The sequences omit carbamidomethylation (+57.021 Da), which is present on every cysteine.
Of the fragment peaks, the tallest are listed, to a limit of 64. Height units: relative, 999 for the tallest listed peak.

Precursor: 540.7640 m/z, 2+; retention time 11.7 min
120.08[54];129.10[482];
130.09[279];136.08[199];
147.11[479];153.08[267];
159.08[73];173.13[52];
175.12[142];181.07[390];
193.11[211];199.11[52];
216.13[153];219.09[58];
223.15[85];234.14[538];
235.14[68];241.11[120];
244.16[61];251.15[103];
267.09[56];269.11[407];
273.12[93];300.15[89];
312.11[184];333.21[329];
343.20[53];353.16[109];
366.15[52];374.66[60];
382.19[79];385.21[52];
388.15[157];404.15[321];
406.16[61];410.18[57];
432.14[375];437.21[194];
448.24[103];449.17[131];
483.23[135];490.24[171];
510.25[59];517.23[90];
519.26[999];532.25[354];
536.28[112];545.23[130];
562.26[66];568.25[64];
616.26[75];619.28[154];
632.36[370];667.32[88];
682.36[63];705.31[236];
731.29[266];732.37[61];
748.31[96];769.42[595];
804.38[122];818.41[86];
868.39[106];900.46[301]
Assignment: [Carbamyl]-HMHIADVSK 99%
Modified residues: carbamylation on the N-terminus | Molecular formula: C45H73N15O14S | Theoretical neutral mass: 1079.5182 Da | Precursor mass error: -4.4 ppm | Intensity explained: 54% | Bonds covered: 8 of 8 | Order not shown by the fragments: none
Explained peaks: 129.10 is y1-H2O, 130.09 is y1-NH3, 147.11 is y1, 153.08 is a1, 181.07 is b1, 216.13 is y2-H2O, 223.15 is internal HI-CO, 234.14 is y2, 241.11 is internal MH-CO, 251.15 is internal HI, 269.11 is internal MH, 300.15 is internal IAD, 312.11 is b2, 333.21 is y3, 374.66 is b6++, 382.19 is internal MHI, 385.21 is y7++, 437.21 is internal HIAD, 448.24 is y4, 449.17 is b3, 532.25 is precursor-NH3++, 562.26 is b4, 632.36 is y6, 748.31 is b6, 769.42 is y7, 900.46 is y8

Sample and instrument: Organism(s): Homo sapiens. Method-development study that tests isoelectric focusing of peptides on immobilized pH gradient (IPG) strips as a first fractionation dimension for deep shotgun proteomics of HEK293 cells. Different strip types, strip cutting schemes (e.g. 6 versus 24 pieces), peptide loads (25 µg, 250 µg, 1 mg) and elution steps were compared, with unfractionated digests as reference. The peptides result from digestion with trypsin. Spectra were acquired by HCD fragmentation.